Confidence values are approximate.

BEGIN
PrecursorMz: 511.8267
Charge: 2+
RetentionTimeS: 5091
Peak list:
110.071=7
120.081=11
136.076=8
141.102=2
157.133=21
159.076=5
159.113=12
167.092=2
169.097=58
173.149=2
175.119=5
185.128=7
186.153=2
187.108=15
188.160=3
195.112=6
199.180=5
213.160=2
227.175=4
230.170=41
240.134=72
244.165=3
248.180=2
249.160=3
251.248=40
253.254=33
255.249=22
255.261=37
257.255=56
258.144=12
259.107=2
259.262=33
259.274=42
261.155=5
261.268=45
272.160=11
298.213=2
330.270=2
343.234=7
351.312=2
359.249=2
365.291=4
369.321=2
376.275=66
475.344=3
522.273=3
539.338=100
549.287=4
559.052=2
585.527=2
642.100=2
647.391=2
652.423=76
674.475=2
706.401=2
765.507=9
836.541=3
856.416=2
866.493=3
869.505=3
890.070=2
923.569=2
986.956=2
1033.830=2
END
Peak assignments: 136.076 is imm. Y; 157.133 is int AI-CO; 159.076 is int SA; 159.113 is a2; 169.097 is b2-H2O; 185.128 is int AI; 187.108 is b2; 199.180 is int IL-CO; 227.175 is int IL; 230.170 is tag ion; 240.134 is b3-H2O; 258.144 is b3; 272.160 is int SAI; 298.213 is int AIL; 359.249 is y1-NH3; 376.275 is y1; 539.338 is y2; 652.423 is y3; 765.507 is y4; 836.541 is y5; 923.569 is y6
Candidate sequences: {"VSAILYK[TMT6plex]": "very strong, 99%"}
Modified residues: a TMT 6/10/11-plex tag on K7
Molecular formula: C46[13C]4H84N9[15N]O12
Protein match: Integrin alpha 8 (MGAL_10B061262, A0A8B6HS10)
Precursor neutral mass: 1021.639 Da
Residues whose order the peaks leave open: none

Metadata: The specimen is from Mytilus galloprovincialis. Conditions of this sample: run type: fraction series; material: hemocytes; tmt mix: 5 control and 5 Vibrio splendidus infected pools; fraction: high pH fraction 5. Proteolytic enzyme: trypsin. Acquired on LTQ Orbitrap Elite.